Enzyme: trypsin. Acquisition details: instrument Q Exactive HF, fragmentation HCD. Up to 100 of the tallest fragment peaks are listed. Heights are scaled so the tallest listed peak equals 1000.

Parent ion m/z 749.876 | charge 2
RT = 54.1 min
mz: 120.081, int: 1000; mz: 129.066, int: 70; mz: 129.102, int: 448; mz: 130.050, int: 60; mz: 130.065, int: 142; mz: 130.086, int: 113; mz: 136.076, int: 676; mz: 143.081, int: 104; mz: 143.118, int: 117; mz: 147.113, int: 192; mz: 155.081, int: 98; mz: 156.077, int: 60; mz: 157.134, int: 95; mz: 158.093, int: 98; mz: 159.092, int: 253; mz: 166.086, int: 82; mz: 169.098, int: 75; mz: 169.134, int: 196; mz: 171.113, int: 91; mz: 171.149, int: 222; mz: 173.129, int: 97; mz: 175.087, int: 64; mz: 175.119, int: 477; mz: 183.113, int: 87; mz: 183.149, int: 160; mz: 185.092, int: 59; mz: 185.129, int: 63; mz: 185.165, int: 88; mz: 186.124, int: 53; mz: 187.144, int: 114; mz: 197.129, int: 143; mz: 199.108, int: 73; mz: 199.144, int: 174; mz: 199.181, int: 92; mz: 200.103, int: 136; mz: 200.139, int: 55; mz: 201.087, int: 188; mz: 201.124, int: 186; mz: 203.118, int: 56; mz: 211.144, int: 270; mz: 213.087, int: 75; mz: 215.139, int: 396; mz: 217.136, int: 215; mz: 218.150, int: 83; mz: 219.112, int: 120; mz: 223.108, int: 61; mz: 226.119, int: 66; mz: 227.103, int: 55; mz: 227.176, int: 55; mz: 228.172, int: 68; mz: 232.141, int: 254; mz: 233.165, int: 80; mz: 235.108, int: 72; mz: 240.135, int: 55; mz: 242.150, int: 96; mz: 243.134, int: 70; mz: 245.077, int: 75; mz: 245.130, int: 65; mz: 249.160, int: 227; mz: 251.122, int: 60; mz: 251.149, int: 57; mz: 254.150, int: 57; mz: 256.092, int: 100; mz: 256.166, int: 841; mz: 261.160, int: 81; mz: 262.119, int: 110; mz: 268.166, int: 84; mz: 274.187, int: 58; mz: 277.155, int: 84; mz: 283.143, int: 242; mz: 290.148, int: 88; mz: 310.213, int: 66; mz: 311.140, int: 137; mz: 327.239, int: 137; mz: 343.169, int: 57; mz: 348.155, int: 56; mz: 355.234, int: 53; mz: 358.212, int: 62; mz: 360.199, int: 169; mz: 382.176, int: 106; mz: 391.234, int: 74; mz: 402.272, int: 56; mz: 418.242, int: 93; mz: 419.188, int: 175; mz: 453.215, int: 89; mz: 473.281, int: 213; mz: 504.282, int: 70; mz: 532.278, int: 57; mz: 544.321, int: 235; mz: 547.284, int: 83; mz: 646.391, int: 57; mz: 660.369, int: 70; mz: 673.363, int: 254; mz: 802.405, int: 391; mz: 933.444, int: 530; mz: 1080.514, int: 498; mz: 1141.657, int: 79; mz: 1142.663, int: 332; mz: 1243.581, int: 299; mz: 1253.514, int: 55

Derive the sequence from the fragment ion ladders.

Charge 2+ and m/z 749.876 put the neutral mass of the precursor at 1497.737 Da.

y ions read from the C-terminal end; the starting point is water plus a proton (19.018):
y1 175.119: +156.101 = R
y2 232.141: +57.022 = G
y3 360.199: +128.058 = Q
y4 473.281: +113.082 = L/I
y5 544.321: +71.040 = A
y6 673.363: +129.042 = E
y7 802.405: +129.042 = E
y8 933.444: +131.039 = M
y9 1080.514: +147.070 = F
y10 1243.581: +163.067 = Y
Step from the last y ion to MH+: 255.16 = maybe R + V; order not shown

b ions in order from the N-terminus, measured from a proton (1.007):
b2 143.081: +142.074 = possibly A + A
b3 256.166: +113.085 = L/I

So far the sequence reads (142.074 Da)LYFMEEALQGR, with masses in place of the unread parts. I and L are not distinguished.

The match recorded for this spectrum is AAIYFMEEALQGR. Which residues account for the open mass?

142.074 = AA (calculated 142.074)
The peptide's calculated mass is 1497.729 Da.

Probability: 90%
Fragment assignments: F immonium 120.08, Y immonium 136.08, b2 143.08, y1-NH3 158.09, y1 175.12, a3 228.17, y2 232.14, b3 256.17, y3-NH3 343.17, y3 360.20, y4 473.28, y5 544.32, y6 673.36, y7 802.41, y8 933.44, y9 1080.51, y10 1243.58